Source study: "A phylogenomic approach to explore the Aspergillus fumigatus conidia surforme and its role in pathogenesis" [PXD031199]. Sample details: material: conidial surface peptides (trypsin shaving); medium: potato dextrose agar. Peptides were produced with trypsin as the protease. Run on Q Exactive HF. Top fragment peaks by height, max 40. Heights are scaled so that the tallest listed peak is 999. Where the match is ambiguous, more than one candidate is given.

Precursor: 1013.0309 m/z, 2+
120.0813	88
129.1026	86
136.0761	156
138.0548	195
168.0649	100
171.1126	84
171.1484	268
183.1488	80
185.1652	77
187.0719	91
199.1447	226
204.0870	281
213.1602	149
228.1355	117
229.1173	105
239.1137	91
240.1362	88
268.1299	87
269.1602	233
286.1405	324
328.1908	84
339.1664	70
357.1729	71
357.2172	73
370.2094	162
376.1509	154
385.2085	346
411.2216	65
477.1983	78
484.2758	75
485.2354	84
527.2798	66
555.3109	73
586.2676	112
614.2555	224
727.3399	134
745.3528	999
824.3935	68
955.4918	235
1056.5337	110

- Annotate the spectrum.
  269.1602 [y2 +HI]; 370.2094 [y3 +T]; 485.2354 [y4 +D]; 745.3528 [y6 +PY]; 955.4918 [y8 +PI]; 1056.5337 [y9 +T]; 199.1447 [b2 +VV]; 328.1908 [b3 +E]; 385.2085 [b4 +G]; 484.2758 [b5 +V]; 555.3109 [b6 +A]; 727.3399 [y6-H2O]; 171.1484 [a2]; 171.1126 [int. VA]; 187.0719 [int. EG]; 228.1355 [int. GVA]; 229.1173 [int. VE]; 239.1137 [int. TH]; 268.1299 [int. VEG-H2O]; 286.1405 [int. VEG]; 376.1509 [int. PYD]; 477.1983 [int. PYDT]; 614.2555 [int. PYDTH]; 136.0761 [Y immonium]

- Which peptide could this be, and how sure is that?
  VVEGVAAETITPIPYDTHI
Match confidence: 99%
Alternative assignments: none close